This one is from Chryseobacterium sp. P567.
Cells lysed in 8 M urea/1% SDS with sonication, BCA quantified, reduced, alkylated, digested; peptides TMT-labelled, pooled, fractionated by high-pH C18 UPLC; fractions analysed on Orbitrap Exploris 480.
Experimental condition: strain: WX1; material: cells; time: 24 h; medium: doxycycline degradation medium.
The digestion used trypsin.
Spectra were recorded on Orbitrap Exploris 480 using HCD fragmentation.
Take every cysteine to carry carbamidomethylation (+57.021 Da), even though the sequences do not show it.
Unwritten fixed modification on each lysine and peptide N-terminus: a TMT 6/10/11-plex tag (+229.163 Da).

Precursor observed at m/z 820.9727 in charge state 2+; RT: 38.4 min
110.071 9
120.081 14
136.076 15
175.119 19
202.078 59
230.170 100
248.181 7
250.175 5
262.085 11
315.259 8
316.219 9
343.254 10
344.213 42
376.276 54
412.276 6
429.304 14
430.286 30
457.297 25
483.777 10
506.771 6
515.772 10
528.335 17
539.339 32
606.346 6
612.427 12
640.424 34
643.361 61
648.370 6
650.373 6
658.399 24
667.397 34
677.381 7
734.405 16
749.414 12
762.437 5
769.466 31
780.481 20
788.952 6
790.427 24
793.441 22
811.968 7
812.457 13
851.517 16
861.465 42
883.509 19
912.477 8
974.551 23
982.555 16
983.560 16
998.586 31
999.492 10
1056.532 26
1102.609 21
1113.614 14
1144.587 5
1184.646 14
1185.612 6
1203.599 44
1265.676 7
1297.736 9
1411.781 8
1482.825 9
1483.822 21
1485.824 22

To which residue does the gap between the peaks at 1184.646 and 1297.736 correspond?
Taking the difference yields 113.090, in agreement with leucine or isoleucine (L/I), residue mass 113.084.

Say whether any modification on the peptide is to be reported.
No modification to report.

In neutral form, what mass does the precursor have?
Multiplying (m/z − 1.00728) by 2 gives a neutral mass of 1639.931 Da.

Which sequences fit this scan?
NLADFAIQYK, 0.99

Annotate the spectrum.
{"120.081": "imm F", "136.076": "imm Y", "230.170": "intact tag", "316.219": "a1", "344.213": "b1", "376.276": "y1", "429.304": "a2", "457.297": "b2", "528.335": "b3", "539.339": "y2", "643.361": "b4", "650.373": "y3-NH3", "667.397": "y3", "762.437": "a5", "780.481": "y4", "790.427": "b5", "811.968": "p-H2O^2+", "812.457": "p-NH3^2+", "851.517": "y5", "861.465": "b6", "974.551": "b7", "998.586": "y6", "1102.609": "b8", "1113.614": "y7", "1184.646": "y8", "1265.676": "b9", "1297.736": "y9"}

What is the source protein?
Adenylosuccinate lyase (EU348_03110, A0A411DIM8, Chryseobacterium indologenes), residues 132 to 141 (shared; other genes: 2).

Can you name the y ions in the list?
y1, y2, y3, y4, y5, y6, y7, y8 and y9.

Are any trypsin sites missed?
No site was missed.

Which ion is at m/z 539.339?
Ion: y2. m/z: 539.339. Corresponds to the last 2 residues (YK), charge 1+.